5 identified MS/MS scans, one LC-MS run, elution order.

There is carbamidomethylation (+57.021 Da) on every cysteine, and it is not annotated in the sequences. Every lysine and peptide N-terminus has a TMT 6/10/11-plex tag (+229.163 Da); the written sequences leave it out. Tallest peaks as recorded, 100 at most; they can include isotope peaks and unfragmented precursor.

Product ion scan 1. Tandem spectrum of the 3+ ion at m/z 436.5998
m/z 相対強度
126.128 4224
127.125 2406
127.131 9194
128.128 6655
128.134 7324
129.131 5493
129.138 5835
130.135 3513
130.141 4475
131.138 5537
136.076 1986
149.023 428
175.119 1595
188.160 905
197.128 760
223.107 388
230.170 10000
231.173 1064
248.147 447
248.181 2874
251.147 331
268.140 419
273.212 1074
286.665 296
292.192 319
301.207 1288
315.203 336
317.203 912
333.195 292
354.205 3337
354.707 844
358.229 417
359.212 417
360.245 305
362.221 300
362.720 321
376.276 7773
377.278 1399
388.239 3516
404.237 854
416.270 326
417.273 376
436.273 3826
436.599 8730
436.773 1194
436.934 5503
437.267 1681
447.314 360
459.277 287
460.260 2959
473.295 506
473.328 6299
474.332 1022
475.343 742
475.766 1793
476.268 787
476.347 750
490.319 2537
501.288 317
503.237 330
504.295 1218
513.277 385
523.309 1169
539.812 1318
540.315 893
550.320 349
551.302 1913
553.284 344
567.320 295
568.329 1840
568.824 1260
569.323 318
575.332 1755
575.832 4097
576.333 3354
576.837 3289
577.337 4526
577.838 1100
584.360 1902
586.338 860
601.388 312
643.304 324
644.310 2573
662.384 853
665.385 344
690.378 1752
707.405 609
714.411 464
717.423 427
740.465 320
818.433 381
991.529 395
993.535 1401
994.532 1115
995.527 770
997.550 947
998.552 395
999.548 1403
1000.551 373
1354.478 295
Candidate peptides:
1. ASYRQPK: very high, 99%
Ion assignments: 376.276 -> y1 +K; 473.328 -> y2 +P; 601.388 -> y3 +Q; 504.295 -> y6²⁺ +SYR; 301.207 -> b1 +A; 388.239 -> b2 +S; 551.302 -> b3 +Y; 707.405 -> b4 +R; 354.205 -> b4²⁺; 584.360 -> y3-NH3; 740.465 -> y4-NH3; 690.378 -> b4-NH3; 818.433 -> b5-NH3; 273.212 -> a1; 360.245 -> a2; 523.309 -> a3; 436.599 -> prec³⁺; 136.076 -> immonium Y; 230.170 -> cleaved tag; 126.128 -> reporter ion; 127.125 -> reporter ion; 127.131 -> reporter ion; 128.128 -> reporter ion; 128.134 -> reporter ion; 129.131 -> reporter ion; 129.138 -> reporter ion; 130.135 -> reporter ion; 130.141 -> reporter ion; 131.138 -> reporter ion; 231.173 -> cleaved tag M+1; 354.707 -> b4²⁺ M+1; 377.278 -> y1 M+1; 436.934 -> prec³⁺ M+1; 437.267 -> prec³⁺ M+2; 474.332 -> y2 M+1

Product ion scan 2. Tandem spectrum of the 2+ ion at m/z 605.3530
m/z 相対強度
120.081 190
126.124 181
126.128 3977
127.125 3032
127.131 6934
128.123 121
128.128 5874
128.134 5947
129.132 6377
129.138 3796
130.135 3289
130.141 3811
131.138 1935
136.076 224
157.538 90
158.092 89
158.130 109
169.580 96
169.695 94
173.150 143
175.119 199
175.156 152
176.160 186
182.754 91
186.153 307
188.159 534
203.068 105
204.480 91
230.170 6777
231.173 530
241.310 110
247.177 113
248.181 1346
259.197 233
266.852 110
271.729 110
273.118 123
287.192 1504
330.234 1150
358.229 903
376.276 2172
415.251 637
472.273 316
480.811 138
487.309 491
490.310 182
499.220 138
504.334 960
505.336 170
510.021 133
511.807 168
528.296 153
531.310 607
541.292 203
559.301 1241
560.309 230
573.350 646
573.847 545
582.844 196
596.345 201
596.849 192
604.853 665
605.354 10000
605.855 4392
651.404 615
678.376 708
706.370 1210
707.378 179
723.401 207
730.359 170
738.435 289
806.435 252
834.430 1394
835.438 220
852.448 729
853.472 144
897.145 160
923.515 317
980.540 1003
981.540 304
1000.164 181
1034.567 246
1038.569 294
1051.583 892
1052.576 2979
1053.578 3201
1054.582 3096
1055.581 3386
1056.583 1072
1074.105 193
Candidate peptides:
1. GAGGSFQK: very high, 99%
Ion assignments: 376.276 -> y1 +K; 504.334 -> y2 +Q; 651.404 -> y3 +F; 738.435 -> y4 +S; 923.515 -> y7 +AGG; 287.192 -> b1 +G; 358.229 -> b2 +A; 415.251 -> b3 +G; 472.273 -> b4 +G; 559.301 -> b5 +S; 706.370 -> b6 +F; 834.430 -> b7 +Q; 487.309 -> y2-NH3; 541.292 -> b5-H2O; 259.197 -> a1; 330.234 -> a2; 531.310 -> a5; 678.376 -> a6; 806.435 -> a7; 596.345 -> prec-H2O²⁺; 605.354 -> prec²⁺; 273.118 -> internal AGGS; 120.081 -> immonium F; 230.170 -> cleaved tag; 126.124 -> reporter ion; 126.128 -> reporter ion; 127.125 -> reporter ion; 127.131 -> reporter ion; 128.123 -> reporter ion; 128.128 -> reporter ion; 128.134 -> reporter ion; 129.132 -> reporter ion; 129.138 -> reporter ion; 130.135 -> reporter ion; 130.141 -> reporter ion; 131.138 -> reporter ion; 231.173 -> cleaved tag M+1; 505.336 -> y2 M+1; 560.309 -> b5 M+1; 596.849 -> prec-H2O²⁺ M+1; 605.855 -> prec²⁺ M+1; 707.378 -> b6 M+1; 835.438 -> b7 M+1

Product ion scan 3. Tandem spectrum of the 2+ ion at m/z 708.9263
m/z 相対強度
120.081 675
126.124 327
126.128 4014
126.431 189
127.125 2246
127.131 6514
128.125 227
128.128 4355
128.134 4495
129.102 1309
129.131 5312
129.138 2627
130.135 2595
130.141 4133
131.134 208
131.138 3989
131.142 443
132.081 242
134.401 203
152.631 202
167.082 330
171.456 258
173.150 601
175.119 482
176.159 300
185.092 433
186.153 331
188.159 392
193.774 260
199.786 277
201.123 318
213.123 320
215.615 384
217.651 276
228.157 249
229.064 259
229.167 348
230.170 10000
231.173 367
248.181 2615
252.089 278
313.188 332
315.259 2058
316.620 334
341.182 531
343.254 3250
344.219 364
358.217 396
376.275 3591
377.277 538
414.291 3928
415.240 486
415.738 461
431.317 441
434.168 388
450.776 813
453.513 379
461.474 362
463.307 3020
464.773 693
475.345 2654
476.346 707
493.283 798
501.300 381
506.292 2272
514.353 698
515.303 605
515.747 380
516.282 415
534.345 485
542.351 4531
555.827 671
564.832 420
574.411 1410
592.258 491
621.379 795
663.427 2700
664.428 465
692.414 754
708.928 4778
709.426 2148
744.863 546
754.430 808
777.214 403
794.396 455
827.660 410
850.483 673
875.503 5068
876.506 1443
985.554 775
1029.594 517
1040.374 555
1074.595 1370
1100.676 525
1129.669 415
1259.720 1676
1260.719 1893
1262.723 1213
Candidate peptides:
1. LAQPDSLSK: high, 95%
Ion assignments: 376.275 -> y1 +K; 463.307 -> y2 +S; 663.427 -> y4 +SL; 875.503 -> y6 +PD; 1074.595 -> y8 +AQ; 343.254 -> b1 +L; 414.291 -> b2 +A; 542.351 -> b3 +Q; 754.430 -> b5 +PD; 985.554 -> y7-H2O; 493.283 -> y7-H2O²⁺; 315.259 -> a1; 514.353 -> a3; 708.928 -> prec²⁺; 201.123 -> internal SL; 230.170 -> cleaved tag; 126.124 -> reporter ion; 126.128 -> reporter ion; 127.125 -> reporter ion; 127.131 -> reporter ion; 128.125 -> reporter ion; 128.128 -> reporter ion; 128.134 -> reporter ion; 129.131 -> reporter ion; 129.138 -> reporter ion; 130.135 -> reporter ion; 130.141 -> reporter ion; 131.134 -> reporter ion; 131.138 -> reporter ion; 131.142 -> reporter ion; 231.173 -> cleaved tag M+1; 377.277 -> y1 M+1; 664.428 -> y4 M+1; 709.426 -> prec²⁺ M+1; 876.506 -> y6 M+1

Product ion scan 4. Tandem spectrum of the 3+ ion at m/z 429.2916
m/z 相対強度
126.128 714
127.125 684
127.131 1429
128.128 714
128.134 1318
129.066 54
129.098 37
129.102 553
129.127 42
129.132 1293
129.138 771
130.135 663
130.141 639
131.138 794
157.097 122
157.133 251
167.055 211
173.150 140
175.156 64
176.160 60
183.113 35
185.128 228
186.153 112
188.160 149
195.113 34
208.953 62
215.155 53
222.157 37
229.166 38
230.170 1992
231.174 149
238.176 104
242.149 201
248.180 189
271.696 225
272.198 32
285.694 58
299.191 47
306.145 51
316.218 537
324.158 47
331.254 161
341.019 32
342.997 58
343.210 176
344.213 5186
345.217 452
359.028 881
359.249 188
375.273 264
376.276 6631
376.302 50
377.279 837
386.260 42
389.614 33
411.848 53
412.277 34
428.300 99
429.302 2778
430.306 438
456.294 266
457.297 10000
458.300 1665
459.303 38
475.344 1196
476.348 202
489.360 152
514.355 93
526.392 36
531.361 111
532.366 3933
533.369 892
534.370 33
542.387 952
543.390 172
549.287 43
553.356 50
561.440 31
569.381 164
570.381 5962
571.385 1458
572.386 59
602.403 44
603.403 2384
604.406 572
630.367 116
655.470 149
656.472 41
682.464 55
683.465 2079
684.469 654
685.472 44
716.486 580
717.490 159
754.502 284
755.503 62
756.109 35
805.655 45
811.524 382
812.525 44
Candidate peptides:
1. NLILAGVK: very high, 99%
Ion assignments: 376.276 -> y1 +K; 475.344 -> y2 +V; 238.176 -> y2²⁺; 532.366 -> y3 +G; 603.403 -> y4 +A; 716.486 -> y5 +L; 344.213 -> b1 +N; 457.297 -> b2 +L; 570.381 -> b3 +I; 683.465 -> b4 +L; 754.502 -> b5 +A; 811.524 -> b6 +G; 359.249 -> y1-NH3; 514.355 -> y3-H2O; 553.356 -> b3-NH3; 316.218 -> a1; 542.387 -> a3; 655.470 -> a4; 129.066 -> internal AG; 129.102 -> internal GV-CO; 157.097 -> internal GV; 157.133 -> internal LA-CO; 185.128 -> internal LA; 242.149 -> internal LAG; 230.170 -> cleaved tag; 126.128 -> reporter ion; 127.125 -> reporter ion; 127.131 -> reporter ion; 128.128 -> reporter ion; 128.134 -> reporter ion; 129.127 -> reporter ion; 129.132 -> reporter ion; 129.138 -> reporter ion; 130.135 -> reporter ion; 130.141 -> reporter ion; 131.138 -> reporter ion; 231.174 -> cleaved tag M+1; 345.217 -> b1 M+1; 377.279 -> y1 M+1; 458.300 -> b2 M+1; 459.303 -> b2 M+2; 476.348 -> y2 M+1; 533.369 -> y3 M+1; 534.370 -> y3 M+2; 543.390 -> a3 M+1; 571.385 -> b3 M+1; 572.386 -> b3 M+2; 604.406 -> y4 M+1; 656.472 -> a4 M+1; 684.469 -> b4 M+1; 685.472 -> b4 M+2; 717.490 -> y5 M+1; 755.503 -> b5 M+1; 812.525 -> b6 M+1

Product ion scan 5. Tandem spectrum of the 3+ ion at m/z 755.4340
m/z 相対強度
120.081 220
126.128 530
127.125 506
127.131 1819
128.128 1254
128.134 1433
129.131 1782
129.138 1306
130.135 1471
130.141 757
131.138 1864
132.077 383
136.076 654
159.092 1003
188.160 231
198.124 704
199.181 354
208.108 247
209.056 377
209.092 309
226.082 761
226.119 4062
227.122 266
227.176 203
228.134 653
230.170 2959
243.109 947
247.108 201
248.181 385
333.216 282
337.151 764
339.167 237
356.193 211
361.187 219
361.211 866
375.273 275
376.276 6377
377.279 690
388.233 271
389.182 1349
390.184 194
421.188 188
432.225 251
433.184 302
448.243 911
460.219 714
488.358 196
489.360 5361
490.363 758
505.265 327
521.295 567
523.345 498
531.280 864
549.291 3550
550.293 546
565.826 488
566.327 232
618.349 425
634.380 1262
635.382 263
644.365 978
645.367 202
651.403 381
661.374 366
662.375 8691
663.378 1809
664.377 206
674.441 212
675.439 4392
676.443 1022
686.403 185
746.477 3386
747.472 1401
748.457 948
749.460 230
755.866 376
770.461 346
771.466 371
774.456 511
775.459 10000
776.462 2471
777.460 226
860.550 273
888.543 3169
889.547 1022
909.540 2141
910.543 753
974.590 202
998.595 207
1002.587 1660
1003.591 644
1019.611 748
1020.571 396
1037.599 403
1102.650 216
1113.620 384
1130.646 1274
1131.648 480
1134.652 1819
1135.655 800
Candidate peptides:
1. MSTLLINQPQYAWLK: very high, 99%
Ion assignments: 376.276 -> y1 +K; 489.360 -> y2 +L; 675.439 -> y3 +W; 746.477 -> y4 +A; 909.540 -> y5 +Y; 1037.599 -> y6 +Q; 1134.652 -> y7 +P; 361.211 -> b1 +M; 448.243 -> b2 +S; 549.291 -> b3 +T; 662.375 -> b4 +L; 775.459 -> b5 +L; 888.543 -> b6 +I; 1002.587 -> b7 +N; 1130.646 -> b8 +Q; 1020.571 -> y6-NH3; 531.280 -> b3-H2O; 644.365 -> b4-H2O; 1113.620 -> b8-NH3; 333.216 -> a1; 521.295 -> a3; 634.380 -> a4; 860.550 -> a6; 974.590 -> a7; 1102.650 -> a8; 198.124 -> internal QP-CO; 199.181 -> internal LL-CO; 226.119 -> internal QP; 227.176 -> internal LL; 228.134 -> internal IN; 243.109 -> internal NQ; 356.193 -> internal INQ; 389.182 -> internal PQY; 421.188 -> internal YAW; 460.219 -> internal PQYA; 136.076 -> immonium Y; 159.092 -> immonium W; 230.170 -> cleaved tag; 126.128 -> reporter ion; 127.125 -> reporter ion; 127.131 -> reporter ion; 128.128 -> reporter ion; 128.134 -> reporter ion; 129.131 -> reporter ion; 129.138 -> reporter ion; 130.135 -> reporter ion; 130.141 -> reporter ion; 131.138 -> reporter ion; 227.122 -> internal QP M+1; 377.279 -> y1 M+1; 390.184 -> internal PQY M+1; 490.363 -> y2 M+1; 550.293 -> b3 M+1; 635.382 -> a4 M+1; 645.367 -> b4-H2O M+1; 663.378 -> b4 M+1; 664.377 -> b4 M+2; 676.443 -> y3 M+1; 776.462 -> b5 M+1; 777.460 -> b5 M+2; 889.547 -> b6 M+1; 910.543 -> y5 M+1; 1003.591 -> b7 M+1; 1131.648 -> b8 M+1; 1135.655 -> y7 M+1

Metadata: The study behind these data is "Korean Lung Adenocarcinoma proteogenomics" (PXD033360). The sample was prepared from Homo sapiens. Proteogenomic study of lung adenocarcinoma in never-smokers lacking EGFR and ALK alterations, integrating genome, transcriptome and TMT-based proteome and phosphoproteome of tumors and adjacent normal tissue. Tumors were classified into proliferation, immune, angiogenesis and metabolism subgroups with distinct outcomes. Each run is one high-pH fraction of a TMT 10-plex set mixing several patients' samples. The sample: material: lung tissue; clinical group: never-smoker lung adenocarcinoma without EGFR or ALK alteration; extract: tryptic peptides, high-pH reversed-phase fraction, global proteome; fraction: 5. Protease for the digest: trypsin. Fragmentation: HCD; instrument: Q Exactive.